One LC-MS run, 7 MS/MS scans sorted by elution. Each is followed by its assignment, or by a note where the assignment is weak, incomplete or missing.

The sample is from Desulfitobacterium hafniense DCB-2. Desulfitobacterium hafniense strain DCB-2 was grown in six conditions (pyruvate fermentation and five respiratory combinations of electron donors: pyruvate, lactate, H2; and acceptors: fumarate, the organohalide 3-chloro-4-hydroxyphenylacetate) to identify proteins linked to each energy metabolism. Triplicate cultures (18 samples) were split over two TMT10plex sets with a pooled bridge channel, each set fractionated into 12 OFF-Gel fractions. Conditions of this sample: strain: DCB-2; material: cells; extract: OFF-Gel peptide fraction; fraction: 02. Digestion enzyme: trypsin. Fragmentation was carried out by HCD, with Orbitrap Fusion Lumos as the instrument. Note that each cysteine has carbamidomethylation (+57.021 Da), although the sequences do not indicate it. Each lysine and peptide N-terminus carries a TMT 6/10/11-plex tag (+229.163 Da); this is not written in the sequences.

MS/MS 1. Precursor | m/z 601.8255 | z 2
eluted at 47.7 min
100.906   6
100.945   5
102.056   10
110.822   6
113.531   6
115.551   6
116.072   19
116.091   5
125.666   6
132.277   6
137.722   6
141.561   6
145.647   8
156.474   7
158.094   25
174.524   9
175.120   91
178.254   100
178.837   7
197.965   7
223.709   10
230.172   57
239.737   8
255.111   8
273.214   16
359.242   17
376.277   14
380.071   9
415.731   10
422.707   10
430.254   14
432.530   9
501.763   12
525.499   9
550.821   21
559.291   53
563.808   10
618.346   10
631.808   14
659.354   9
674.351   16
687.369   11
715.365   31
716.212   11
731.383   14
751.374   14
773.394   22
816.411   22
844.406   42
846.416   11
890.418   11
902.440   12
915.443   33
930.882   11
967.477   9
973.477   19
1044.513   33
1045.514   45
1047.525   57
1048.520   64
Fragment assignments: 175.120 -> y1 +R; 359.242 -> y3 +AL; 659.354 -> y6 +GNE; 773.394 -> y7 +N; 902.440 -> y8 +E; 430.254 -> b2 +AE; 715.365 -> b5 +NGN; 844.406 -> b6 +E; 915.443 -> b7 +A; 158.094 -> y1-NH3; 273.214 -> a1; 687.369 -> a5; 816.411 -> a6; 102.056 -> immonium E; 230.172 -> tag ion
Best candidate: AENGNEALR
ID confidence: firm, 99%
Chemical formula: C46[13C]4H84N15[15N]O18 | Source protein: Stage 0 sporulation protein A homolog (Dhaf_4841, B8FZ84)

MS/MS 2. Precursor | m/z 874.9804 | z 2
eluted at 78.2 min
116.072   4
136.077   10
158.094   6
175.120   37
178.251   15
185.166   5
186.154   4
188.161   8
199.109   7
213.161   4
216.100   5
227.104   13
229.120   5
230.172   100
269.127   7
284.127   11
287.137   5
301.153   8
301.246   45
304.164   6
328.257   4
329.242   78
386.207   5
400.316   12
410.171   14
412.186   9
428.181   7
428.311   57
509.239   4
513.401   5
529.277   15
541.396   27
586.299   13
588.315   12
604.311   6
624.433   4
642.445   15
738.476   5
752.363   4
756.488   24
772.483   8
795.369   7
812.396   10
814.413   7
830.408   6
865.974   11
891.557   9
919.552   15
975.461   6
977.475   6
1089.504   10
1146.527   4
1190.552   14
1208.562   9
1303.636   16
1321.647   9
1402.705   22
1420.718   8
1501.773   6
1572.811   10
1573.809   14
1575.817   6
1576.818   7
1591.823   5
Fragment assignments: 175.120 -> y1 +R; 304.164 -> y2 +E; 588.315 -> y5 +GQV; 830.408 -> y7 +P[Oxidation]E; 1208.562 -> y10 +TNY; 1321.647 -> y11 +I; 1420.718 -> y12 +V; 329.242 -> b1 +V; 428.311 -> b2 +V; 541.396 -> b3 +I; 642.445 -> b4 +T; 756.488 -> b5 +N; 919.552 -> b6 +Y; 158.094 -> y1-NH3; 287.137 -> y2-NH3; 386.207 -> y3-NH3; 812.396 -> y7-H2O; 975.461 -> y8-H2O; 1089.504 -> y9-H2O; 1190.552 -> y10-H2O; 1303.636 -> y11-H2O; 1402.705 -> y12-H2O; 624.433 -> b4-H2O; 738.476 -> b5-H2O; 301.246 -> a1; 400.316 -> a2; 513.401 -> a3; 891.557 -> a6; 865.974 -> prec-H2O^2+; 185.166 -> internal VI-CO; 213.161 -> internal VI; 216.100 -> internal TN; 229.120 -> internal VE; 428.181 -> internal P[Oxidation]EGQ; 136.077 -> immonium Y; 230.172 -> tag ion
Best candidate: VVITNYP[Oxidation]EGQVER
ID confidence: fair, 70%

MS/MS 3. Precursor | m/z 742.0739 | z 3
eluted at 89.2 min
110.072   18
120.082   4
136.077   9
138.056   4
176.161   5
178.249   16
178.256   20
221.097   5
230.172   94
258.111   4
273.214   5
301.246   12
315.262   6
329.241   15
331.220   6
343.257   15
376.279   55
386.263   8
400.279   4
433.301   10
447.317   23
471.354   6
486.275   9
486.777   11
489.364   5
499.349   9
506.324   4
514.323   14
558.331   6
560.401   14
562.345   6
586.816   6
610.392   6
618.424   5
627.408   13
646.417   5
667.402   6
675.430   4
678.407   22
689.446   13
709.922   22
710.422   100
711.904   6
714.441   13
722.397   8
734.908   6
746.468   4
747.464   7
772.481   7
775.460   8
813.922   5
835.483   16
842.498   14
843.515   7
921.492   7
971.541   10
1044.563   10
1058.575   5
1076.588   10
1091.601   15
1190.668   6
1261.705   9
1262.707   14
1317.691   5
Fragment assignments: 376.279 -> y1 +K; 447.317 -> y2 +A; 560.401 -> y3 +I; 689.446 -> y4 +E; 343.257 -> b1 +L; 400.279 -> b2 +G; 514.323 -> b3 +N; 627.408 -> b4 +I; 714.441 -> b5 +S; 842.498 -> b6 +Q; 971.541 -> b7 +E; 1058.575 -> b8 +S; 1317.691 -> b11 +STA; 772.481 -> y5-CH4SO; 843.515 -> y6-CH4SO; 315.262 -> a1; 230.172 -> tag ion
Best candidate: LGNISQESSTAAM[Oxidation]EIAK
ID confidence: firm, 99%
Chemical formula: C88[13C]8H164N22[15N]2O33S | Source protein: Methyl-accepting chemotaxis sensory transducer (Dhaf_0283, B8G0T2)

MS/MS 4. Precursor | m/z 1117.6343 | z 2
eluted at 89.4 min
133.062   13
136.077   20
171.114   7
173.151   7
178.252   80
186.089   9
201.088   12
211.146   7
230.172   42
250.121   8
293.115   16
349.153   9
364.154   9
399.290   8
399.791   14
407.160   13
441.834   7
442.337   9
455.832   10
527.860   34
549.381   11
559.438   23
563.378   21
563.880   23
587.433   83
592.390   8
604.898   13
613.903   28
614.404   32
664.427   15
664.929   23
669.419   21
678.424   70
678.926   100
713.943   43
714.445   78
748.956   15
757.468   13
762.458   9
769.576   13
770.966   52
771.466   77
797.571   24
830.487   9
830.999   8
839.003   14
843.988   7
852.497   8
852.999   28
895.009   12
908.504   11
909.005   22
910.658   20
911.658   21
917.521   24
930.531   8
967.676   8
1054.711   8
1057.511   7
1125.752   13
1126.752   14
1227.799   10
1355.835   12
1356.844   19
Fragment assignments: 133.062 -> y1 +N; 587.433 -> b1 +K; 797.571 -> b3 +PL; 910.658 -> b4 +I; 967.676 -> b5 +G; 1054.711 -> b6 +S; 1125.752 -> b7 +A; 613.903 -> b8^2+ +T; 1355.835 -> b9 +E; 678.424 -> b9^2+; 713.943 -> b10^2+ +A; 770.966 -> b11^2+ +N; 852.497 -> b12^2+ +Y; 604.898 -> b8-H2O^2+; 669.419 -> b9-H2O^2+; 762.458 -> b11-NH3^2+; 843.988 -> b12-NH3^2+; 908.504 -> b13-NH3^2+; 559.438 -> a1; 769.576 -> a3; 349.153 -> internal ANY; 364.154 -> internal YEA; 407.160 -> internal NYE; 136.077 -> immonium Y; 230.172 -> tag ion; 614.404 -> b8^2+ M+1; 678.926 -> b9^2+ M+1; 771.466 -> b11^2+ M+1; 909.005 -> b13-NH3^2+ M+1; 911.658 -> b4 M+1; 1126.752 -> b7 M+1; 1356.844 -> b9 M+1
Best candidate: KPLIGSATEANYEAVVN
ID confidence: firm, 99%
Chemical formula: C94[13C]8H166N22[15N]2O31 | Source protein: CO dehydrogenase/acetyl-CoA synthase delta subunit, TIM barrel (Dhaf_2796, B8FXA1)

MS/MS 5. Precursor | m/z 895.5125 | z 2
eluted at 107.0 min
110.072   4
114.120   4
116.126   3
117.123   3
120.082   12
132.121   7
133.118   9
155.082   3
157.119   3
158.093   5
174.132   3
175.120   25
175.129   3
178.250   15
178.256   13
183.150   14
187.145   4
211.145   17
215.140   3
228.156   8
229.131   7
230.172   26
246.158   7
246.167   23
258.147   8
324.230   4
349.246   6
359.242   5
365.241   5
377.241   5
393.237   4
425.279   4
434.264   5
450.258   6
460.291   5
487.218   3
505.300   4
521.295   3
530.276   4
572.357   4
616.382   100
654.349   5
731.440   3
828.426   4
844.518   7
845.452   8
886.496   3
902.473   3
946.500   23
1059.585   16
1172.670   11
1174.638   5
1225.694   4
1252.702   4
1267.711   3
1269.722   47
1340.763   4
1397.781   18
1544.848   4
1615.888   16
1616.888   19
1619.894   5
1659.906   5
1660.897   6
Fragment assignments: none made
Best candidate: unknown

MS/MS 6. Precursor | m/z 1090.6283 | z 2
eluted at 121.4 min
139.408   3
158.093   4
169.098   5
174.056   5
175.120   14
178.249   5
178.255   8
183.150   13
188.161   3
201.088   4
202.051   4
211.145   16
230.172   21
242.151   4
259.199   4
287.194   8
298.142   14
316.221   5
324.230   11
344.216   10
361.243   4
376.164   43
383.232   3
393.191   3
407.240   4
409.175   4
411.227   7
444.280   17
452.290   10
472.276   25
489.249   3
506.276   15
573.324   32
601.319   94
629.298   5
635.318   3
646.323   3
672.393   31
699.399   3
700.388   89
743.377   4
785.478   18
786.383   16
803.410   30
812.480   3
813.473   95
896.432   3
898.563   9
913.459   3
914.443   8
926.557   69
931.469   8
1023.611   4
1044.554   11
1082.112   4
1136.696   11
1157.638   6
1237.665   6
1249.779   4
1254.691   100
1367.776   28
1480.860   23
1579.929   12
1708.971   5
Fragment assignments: 175.120 -> y1 +R; 393.191 -> y2 +W[Dioxidation]; 506.276 -> y3 +L; 635.318 -> y4 +E; 803.410 -> y6 +PA; 931.469 -> y7 +Q; 1044.554 -> y8 +I; 1157.638 -> y9 +I; 1254.691 -> y10 +P; 1367.776 -> y11 +L; 1480.860 -> y12 +L; 1579.929 -> y13 +V; 1708.971 -> y14 +E; 287.194 -> b1 +G; 344.216 -> b2 +G; 472.276 -> b3 +Q; 601.319 -> b4 +E; 700.388 -> b5 +V; 813.473 -> b6 +L; 926.557 -> b7 +L; 1023.611 -> b8 +P; 1136.696 -> b9 +I; 1249.779 -> b10 +I; 158.093 -> y1-NH3; 376.164 -> y2-NH3; 489.249 -> y3-NH3; 786.383 -> y6-NH3; 913.459 -> y7-H2O; 914.443 -> y7-NH3; 1237.665 -> y10-NH3; 259.199 -> a1; 316.221 -> a2; 444.280 -> a3; 573.324 -> a4; 672.393 -> a5; 785.478 -> a6; 898.563 -> a7; 1082.112 -> prec-NH3^2+; 169.098 -> internal PA; 183.150 -> internal LP-CO; 201.088 -> internal AE; 211.145 -> internal LP; 242.151 -> internal IQ; 298.142 -> internal PAE; 324.230 -> internal LLP; 411.227 -> internal PAEL; 452.290 -> internal PIIQ; 629.298 -> internal PAELW[Dioxidation]; 230.172 -> tag ion
Best candidate: GGQEVLLPIIQPAELW[Dioxidation]R
ID confidence: good, 90%
Chemical formula: C97[13C]4H163N24[15N]O28 | Source protein: Proline--tRNA ligase (proS, B8FR28)

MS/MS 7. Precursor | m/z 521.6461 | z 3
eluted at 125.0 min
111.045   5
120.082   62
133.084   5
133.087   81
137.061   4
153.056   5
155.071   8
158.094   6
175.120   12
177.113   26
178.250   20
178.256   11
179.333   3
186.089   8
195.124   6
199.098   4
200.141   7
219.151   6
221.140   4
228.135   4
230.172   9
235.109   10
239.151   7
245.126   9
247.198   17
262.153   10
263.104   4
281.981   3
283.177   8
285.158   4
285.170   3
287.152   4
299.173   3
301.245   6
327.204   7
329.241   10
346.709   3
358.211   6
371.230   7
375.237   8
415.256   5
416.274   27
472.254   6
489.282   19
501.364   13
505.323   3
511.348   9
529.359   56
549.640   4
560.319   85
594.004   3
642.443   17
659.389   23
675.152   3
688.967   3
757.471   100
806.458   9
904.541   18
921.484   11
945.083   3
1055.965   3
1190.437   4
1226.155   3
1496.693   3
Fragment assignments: 175.120 -> y1 +R; 262.153 -> y2 +S; 375.237 -> y3 +L; 489.282 -> y4 +N; 560.319 -> y5 +A; 659.389 -> y6 +V; 806.458 -> y7 +F; 921.484 -> y8 +D; 329.241 -> b1 +V; 416.274 -> b2 +S; 529.359 -> b3 +L; 642.443 -> b4 +I; 757.471 -> b5 +D; 904.541 -> b6 +F; 158.094 -> y1-NH3; 245.126 -> y2-NH3; 358.211 -> y3-NH3; 472.254 -> y4-NH3; 511.348 -> b3-H2O; 301.245 -> a1; 501.364 -> a3; 186.089 -> internal AN; 200.141 -> internal NL-CO; 228.135 -> internal NL; 235.109 -> internal DF-CO; 263.104 -> internal DF; 285.158 -> internal VAN; 299.173 -> internal ANL; 120.082 -> immonium F; 230.172 -> tag ion
Best candidate: VSLIDFVANLSR
ID confidence: firm, 99%
Chemical formula: C68[13C]4H120N17[15N]O20 | Source protein: Glyceraldehyde-3-phosphate dehydrogenase (Dhaf_2756, B8FWG9)